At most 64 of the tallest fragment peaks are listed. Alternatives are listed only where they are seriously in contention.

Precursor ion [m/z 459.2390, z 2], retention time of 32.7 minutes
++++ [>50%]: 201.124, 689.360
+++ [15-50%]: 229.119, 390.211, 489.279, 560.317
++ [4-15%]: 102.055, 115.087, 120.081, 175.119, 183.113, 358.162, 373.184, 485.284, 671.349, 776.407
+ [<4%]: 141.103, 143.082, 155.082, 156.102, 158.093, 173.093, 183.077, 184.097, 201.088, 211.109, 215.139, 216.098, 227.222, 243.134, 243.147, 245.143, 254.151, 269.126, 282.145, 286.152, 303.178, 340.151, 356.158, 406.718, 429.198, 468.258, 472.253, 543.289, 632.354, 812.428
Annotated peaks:
102.055,imm E
158.093,y1-NH3
173.093,internal EA-CO
175.119,y1
183.077,internal EA-H2O
201.088,internal EA
201.124,a2
211.109,b2-H2O
215.139,internal LE-CO
216.098,internal SQ
229.119,b2
243.134,internal LE
245.143,y4²⁺
286.152,y2-NH3
303.178,y2
340.151,b3-H2O
358.162,b3
373.184,y3-NH3
390.211,y3
429.198,b4
472.253,y4-NH3
489.279,y4
543.289,y5-NH3
560.317,y5
671.349,y6-H2O
689.360,y6
Rank 1: DLEAVSQR
Estimated confidence: 99%
Modified residues: none
Mass error: +2.2 ppm
Intensity explained: 84%
Protein match: Myosin-9 isoform X1 (myh9b, A0AC58J082)
Protein's organism: Danio rerio
Observed mass: 916.463 Da
Order not fixed by the main ion series: D1-L2

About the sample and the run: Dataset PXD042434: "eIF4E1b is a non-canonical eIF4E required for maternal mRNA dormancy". The sample analysed here came from Danio rerio. The enzyme used for digestion was trypsin. Fragmentation by HCD.